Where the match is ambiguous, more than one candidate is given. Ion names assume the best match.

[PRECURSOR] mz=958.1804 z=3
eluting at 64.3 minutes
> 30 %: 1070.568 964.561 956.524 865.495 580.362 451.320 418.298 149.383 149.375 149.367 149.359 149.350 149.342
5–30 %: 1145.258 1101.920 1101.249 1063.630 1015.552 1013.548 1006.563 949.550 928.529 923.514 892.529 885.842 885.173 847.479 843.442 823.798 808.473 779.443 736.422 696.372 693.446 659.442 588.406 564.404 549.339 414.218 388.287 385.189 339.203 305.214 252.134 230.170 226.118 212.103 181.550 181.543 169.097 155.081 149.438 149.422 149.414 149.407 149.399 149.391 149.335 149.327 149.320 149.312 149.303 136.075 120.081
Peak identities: y1+ +K[+304.2071] (451.320); y2+ +L (564.404); y3+ +E (693.446); y4+ +D (808.473); y5+ +G (865.495); y6+ +V (964.561); y7+ +V (1063.630); y18++ (1015.552); b1+ +[+304.2071]-I (418.298); b2+ +M (549.339); b3+ +M[+15.9949] (696.372); b4+ +F (843.442); b5+ +I (956.524); b6+ +G (1013.548); b7+ +G (1070.568); y5-H2O+ (847.479); b4-CH4SO+ (779.443); b5-CH4SO+ (892.529); b6-CH4SO+ (949.550); a5+ (928.529); GGP internal (212.103); GPA internal (226.118); PGMV internal (385.189); imm. F (120.081); cleaved tag (305.214)
Peptide: [+304.2071]-IMM[+15.9949]FIGGPATQGPGMVVGDELK[+304.2071]
How sure: 0.95
Precursor error: -0.0 ppm
Share of listed intensity explained: 43%
Backbone bonds with an ion: 14 of 21
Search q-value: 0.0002
Species: Mus musculus
Precursor neutral mass: 2871.519 Da
Stretches of unproven order: P8-M15

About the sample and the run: Taxonomy: Mus musculus. Digested with trypsin. The measurements used Orbitrap Eclipse as the mass spectrometer and HCD for fragmentation.